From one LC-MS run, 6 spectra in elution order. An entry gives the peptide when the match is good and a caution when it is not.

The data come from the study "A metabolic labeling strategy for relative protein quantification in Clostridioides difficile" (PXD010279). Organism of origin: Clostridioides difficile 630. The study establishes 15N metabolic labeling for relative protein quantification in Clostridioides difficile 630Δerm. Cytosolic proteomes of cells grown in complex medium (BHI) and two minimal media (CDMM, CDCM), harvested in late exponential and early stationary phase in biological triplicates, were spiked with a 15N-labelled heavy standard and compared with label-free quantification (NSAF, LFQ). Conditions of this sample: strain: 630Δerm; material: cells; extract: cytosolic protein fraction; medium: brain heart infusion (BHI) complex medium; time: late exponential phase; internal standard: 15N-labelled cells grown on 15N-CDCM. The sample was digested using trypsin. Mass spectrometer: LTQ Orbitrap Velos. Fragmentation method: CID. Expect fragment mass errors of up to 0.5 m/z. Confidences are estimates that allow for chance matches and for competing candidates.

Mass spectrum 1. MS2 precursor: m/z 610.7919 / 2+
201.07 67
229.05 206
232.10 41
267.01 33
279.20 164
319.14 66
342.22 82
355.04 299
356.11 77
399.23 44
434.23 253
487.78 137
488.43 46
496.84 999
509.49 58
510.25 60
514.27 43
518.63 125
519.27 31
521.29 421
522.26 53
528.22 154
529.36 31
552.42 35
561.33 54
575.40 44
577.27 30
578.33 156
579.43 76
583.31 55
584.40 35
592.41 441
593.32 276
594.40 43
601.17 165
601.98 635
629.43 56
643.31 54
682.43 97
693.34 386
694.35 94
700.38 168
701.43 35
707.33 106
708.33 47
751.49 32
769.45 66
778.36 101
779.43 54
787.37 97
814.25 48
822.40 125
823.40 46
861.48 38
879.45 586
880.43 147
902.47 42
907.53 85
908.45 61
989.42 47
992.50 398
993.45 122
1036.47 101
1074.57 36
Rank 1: VEIGETASN[+0.9840]SGR (confidence 99%)
Modified residues: deamidation on N9
Precursor error: +1.0 ppm
Measured neutral mass: 1219.569 Da
Interpreted peaks: y2 = 232.10, y3 = 319.14, y4 = 434.23, y5 = 521.29, y6 = 592.41, y7 = 693.34, y8 = 822.40, y9 = 879.45, y10 = 992.50, y10^2 = 496.84, y11^2 = 561.33, b2 = 229.05, b3 = 342.22, b4 = 399.23, b5 = 528.22, b6 = 629.43, b7 = 700.38, b8 = 787.37, b9 = 902.47, b10 = 989.42, y9-H2O = 861.48, y10-H2O^2 = 487.78, b5-H2O = 510.25, b7-H2O = 682.43, b8-H2O = 769.45, a2 = 201.07, prec-H2O^2 = 601.98, y5 M+1 = 522.26, b5 M+1 = 529.36, y7 M+1 = 694.35, b7 M+1 = 701.43, y8 M+1 = 823.40, y9 M+1 = 880.43, y10 M+1 = 993.45

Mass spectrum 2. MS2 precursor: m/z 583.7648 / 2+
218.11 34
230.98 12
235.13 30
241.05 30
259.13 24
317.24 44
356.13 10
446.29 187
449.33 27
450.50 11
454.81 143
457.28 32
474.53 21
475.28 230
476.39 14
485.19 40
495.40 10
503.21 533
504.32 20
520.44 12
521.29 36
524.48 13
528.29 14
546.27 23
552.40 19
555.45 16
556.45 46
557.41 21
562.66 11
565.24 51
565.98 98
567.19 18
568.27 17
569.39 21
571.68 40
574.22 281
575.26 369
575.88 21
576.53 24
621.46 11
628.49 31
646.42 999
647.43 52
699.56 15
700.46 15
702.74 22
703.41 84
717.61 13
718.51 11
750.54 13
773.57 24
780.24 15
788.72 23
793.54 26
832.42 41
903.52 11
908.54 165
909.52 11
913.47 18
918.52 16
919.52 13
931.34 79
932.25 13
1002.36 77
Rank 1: EEN[+0.9840]FAEEVAK (confidence 99%)
Modified residues: deamidation on N3
Precursor error: +1.0 ppm
Measured neutral mass: 1165.515 Da
Interpreted peaks: y2 = 218.11, y3 = 317.24, y4 = 446.29, y6 = 646.42, y7 = 793.54, y8 = 908.54, y8^2 = 454.81, b2 = 259.13, b4 = 521.29, y6-H2O = 628.49, b2-H2O = 241.05, b4-H2O = 503.21, b5-H2O = 574.22, b6-H2O = 703.41, b7-H2O = 832.42, b8-H2O = 931.34, b9-H2O = 1002.36, y6 M+1 = 647.43, y8 M+1 = 909.52, b8-H2O M+1 = 932.25

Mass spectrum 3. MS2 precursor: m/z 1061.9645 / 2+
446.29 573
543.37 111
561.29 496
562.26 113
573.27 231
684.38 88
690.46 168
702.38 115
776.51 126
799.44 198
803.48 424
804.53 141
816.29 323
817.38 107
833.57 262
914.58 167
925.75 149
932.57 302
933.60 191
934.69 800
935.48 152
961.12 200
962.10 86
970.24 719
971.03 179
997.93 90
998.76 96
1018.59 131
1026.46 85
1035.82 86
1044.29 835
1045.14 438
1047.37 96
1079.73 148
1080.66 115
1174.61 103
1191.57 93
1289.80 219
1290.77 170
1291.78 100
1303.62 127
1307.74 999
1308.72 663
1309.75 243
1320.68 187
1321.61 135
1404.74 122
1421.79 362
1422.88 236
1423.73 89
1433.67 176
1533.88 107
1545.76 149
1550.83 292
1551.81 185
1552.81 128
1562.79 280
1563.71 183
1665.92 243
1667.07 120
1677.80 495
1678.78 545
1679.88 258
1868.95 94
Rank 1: SPASDDENPMFELEN[+0.9840]GNKK (confidence 98%)
Modified residues: deamidation on N15
Precursor error: -0.8 ppm
Measured neutral mass: 2121.914 Da
Interpreted peaks: y4 = 446.29, y5 = 561.29, y6 = 690.46, y7 = 803.48, y8 = 932.57, y9 = 1079.73, y11 = 1307.74, y12 = 1421.79, y13 = 1550.83, y14 = 1665.92, y14^2 = 833.57, y16^2 = 934.69, y17^2 = 970.24, y18^2 = 1018.59, b6 = 573.27, b7 = 702.38, b8 = 816.29, b11 = 1191.57, b12 = 1320.68, b13 = 1433.67, b14 = 1562.79, b15 = 1677.80, y5-H2O = 543.37, y8-H2O = 914.58, y12-NH3 = 1404.74, y17-H2O^2 = 961.12, b7-H2O = 684.38, b8-NH3 = 799.44, b10-H2O = 1026.46, b11-NH3 = 1174.61, b12-NH3 = 1303.62, b14-NH3 = 1545.76, y5 M+1 = 562.26, y7 M+1 = 804.53, b8 M+1 = 817.38, y8 M+1 = 933.60, y9 M+1 = 1080.66, y11 M+1 = 1308.72, b12 M+1 = 1321.61, y12 M+1 = 1422.88, y13 M+1 = 1551.81, b14 M+1 = 1563.71, y14 M+1 = 1667.07, b15 M+1 = 1678.78

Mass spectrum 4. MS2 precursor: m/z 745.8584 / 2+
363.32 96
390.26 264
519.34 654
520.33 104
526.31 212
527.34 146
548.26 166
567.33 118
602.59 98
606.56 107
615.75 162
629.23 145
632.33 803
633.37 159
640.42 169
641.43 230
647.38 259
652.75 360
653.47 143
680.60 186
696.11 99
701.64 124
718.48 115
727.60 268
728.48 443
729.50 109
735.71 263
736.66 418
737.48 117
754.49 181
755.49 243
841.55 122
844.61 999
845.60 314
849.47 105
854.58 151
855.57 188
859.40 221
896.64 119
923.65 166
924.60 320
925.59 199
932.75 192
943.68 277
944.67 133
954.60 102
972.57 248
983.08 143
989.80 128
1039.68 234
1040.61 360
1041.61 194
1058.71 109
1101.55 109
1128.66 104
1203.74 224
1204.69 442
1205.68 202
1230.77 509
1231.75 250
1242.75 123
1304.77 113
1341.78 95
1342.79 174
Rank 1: MEN[+0.9840]GDVVLLENTR (confidence 98%)
Modified residues: deamidation on N3
Precursor error: -4.0 ppm
Measured neutral mass: 1489.702 Da
Interpreted peaks: y3 = 390.26, y4 = 519.34, y5 = 632.33, y7 = 844.61, y8 = 943.68, y9 = 1058.71, y11 = 1230.77, y12^2 = 680.60, b5 = 548.26, b6 = 647.38, b8 = 859.40, b9 = 972.57, b10 = 1101.55, y12-H2O = 1341.78, b6-H2O = 629.23, b8-H2O = 841.55, b9-H2O = 954.60, y6-NH3 or b7-H2O = 728.48, prec-H2O^2 = 736.66, y4 M+1 = 520.33, y5 M+1 = 633.37, y7 M+1 = 845.60, y8 M+1 = 944.67, y11 M+1 = 1231.75

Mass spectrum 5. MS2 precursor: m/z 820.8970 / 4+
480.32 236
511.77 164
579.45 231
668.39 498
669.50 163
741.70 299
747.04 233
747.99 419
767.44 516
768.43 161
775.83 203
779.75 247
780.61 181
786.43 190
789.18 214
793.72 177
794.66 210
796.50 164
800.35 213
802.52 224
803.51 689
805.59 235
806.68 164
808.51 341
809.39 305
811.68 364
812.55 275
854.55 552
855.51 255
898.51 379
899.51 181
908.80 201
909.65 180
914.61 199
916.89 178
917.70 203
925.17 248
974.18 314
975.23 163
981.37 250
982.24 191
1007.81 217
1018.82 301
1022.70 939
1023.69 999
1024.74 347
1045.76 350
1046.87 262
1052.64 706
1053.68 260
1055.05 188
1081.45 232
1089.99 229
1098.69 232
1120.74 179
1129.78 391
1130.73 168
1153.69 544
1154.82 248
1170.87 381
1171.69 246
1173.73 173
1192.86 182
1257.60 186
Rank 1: LIGEKVDVPAPDVNTN[+0.9840]GQIMSWM[+15.9949]VDEYNK at M+1 (confidence 65%); LIGEKVDVPAPDVNTNGQIM[+15.9949]SWMVDEYNK at M+2 (confidence 10%); LIGEKVDVPAPDVNTNGQ[+0.9840]IMSWM[+15.9949]VDEYNK at M+1 (confidence 5%); LIGEKVDVPAPDVN[+0.9840]TNGQIMSWM[+15.9949]VDEYNK at M+1 (confidence 5%)
Measured neutral mass: 3279.559 Da (M+1 peak)
Interpreted peaks, taking the likeliest candidate: y5 = 668.39, y6 = 767.44, y7 = 914.61, y16^2 = 974.18, y17^2 = 1023.69, y19^2 = 1129.78, y27^3 = 1018.82, b8 = 854.55, b10 = 1022.70, b18^2 = 925.17, y5 M+1 = 669.50, y6 M+1 = 768.43, b8 M+1 = 855.51

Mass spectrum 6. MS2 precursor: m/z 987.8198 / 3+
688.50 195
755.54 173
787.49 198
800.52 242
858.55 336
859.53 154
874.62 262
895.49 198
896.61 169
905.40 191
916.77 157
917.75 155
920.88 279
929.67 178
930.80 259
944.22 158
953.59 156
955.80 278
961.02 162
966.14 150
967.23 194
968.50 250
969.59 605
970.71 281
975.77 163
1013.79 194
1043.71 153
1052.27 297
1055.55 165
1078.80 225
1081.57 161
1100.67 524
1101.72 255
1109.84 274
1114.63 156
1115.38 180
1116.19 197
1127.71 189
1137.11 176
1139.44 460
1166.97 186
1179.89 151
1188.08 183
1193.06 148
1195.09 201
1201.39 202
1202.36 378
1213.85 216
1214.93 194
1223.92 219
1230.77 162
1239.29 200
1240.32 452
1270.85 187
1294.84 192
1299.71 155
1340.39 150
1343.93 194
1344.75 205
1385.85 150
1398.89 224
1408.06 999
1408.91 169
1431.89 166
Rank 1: IEEKEEDEDLLWSMLNQAVEDALIK at M+1 (confidence 99%)
Modified residues: none
Measured neutral mass: 2960.438 Da (M+1 peak)
Interpreted peaks: y6 = 688.50, y7 = 787.49, y8 = 858.55, y10 = 1100.67, y11 = 1213.85, y12 = 1344.75, y13 = 1431.89, y20^2 = 1166.97, b14^2 = 874.62, b17^2 = 1052.27, b19^2 = 1137.11, b22^2 = 1294.84, b24^2 = 1408.06, y9-NH3 = 969.59, y8 M+1 = 859.53, y9-NH3 M+1 = 970.71, y10 M+1 = 1101.72, y11 M+1 = 1214.93